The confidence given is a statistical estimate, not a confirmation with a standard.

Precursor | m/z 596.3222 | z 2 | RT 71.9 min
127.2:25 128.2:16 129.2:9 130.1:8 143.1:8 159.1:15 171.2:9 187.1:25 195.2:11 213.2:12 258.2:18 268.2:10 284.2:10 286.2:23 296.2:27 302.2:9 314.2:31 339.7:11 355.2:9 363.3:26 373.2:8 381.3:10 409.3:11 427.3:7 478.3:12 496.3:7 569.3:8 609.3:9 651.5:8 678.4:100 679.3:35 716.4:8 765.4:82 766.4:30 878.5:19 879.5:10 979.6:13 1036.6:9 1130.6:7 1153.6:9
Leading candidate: (ac)-LGTLSPAFSTR
Confidence in the match: 0.80
Peak annotations: 678.4 y6, 765.4 y7, 679.3 y6 M+1, 314.2 b3, 766.4 y7 M+1, 296.2 b3-H2O, 363.3 y3, 286.2 a3, 878.5 y8, 258.2 y2-H2O, 979.6 y9, 213.2 b2, 339.7 y6²⁺, 409.3 b4-H2O, 195.2 b2-H2O, 879.5 y8 M+1, 1036.6 y10, 496.3 b5-H2O, 427.3 b4

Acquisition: Species listed for the study: Homo sapiens and Mus musculus. Sample details: extract: in-gel tryptic digest. Enzyme: trypsin. Spectra were acquired by HCD fragmentation; the instrument was Orbitrap Fusion Lumos. Low-resolution MS/MS; allow 0.5 m/z on fragment masses.